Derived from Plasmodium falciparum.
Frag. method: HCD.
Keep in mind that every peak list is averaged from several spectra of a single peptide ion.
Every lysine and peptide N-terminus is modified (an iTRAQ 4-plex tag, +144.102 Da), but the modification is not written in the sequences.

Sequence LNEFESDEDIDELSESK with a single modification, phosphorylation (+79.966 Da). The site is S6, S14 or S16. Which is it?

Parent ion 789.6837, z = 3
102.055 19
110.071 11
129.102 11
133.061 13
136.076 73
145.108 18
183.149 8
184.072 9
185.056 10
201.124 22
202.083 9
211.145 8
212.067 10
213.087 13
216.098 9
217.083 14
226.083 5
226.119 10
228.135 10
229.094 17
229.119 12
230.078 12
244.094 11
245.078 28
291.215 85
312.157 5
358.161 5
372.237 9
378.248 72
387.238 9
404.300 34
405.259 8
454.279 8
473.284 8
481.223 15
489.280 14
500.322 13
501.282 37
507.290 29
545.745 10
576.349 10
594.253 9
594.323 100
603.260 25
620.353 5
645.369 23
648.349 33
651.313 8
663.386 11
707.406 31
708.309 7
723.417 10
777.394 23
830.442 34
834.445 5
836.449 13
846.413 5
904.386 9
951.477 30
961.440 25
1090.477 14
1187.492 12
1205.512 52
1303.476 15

The modification lies on S6, hence LNEFES[+79.9663]DEDIDELSESK. Agreement with y4 at 594.323, y5 at 707.406 and y7 at 951.477 is found for S6 but not for S14. The assignment to S6 agrees with y2 at 378.248, y4 at 594.323 and y5 at 707.406, while the assignment to S16 does not.

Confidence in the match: secure, 99%
Ion assignments: {"imm(E)": 102.055, "tag ion": 145.108, "int. LS": 201.124, "int. NE-CO": 216.098, "int. SE": 217.083, "int. NE-H2O": 226.083, "int. DI": 229.119, "int. NE": 244.094, "int. DE": 245.078, "y1": 291.215, "int. EDI": 358.161, "b2": 372.237, "y2": 378.248, "a3": 473.284, "y3-H2O": 489.280, "b3": 501.282, "y3": 507.290, "y4": 594.323, "a4": 620.353, "b4": 648.349, "y5": 707.406, "b5": 777.394, "y6": 836.449, "b6-H3PO4": 846.413, "y7": 951.477, "b7-H3PO4": 961.440, "b8-H3PO4": 1090.477, "b9-H3PO4": 1205.512, "b9": 1303.476}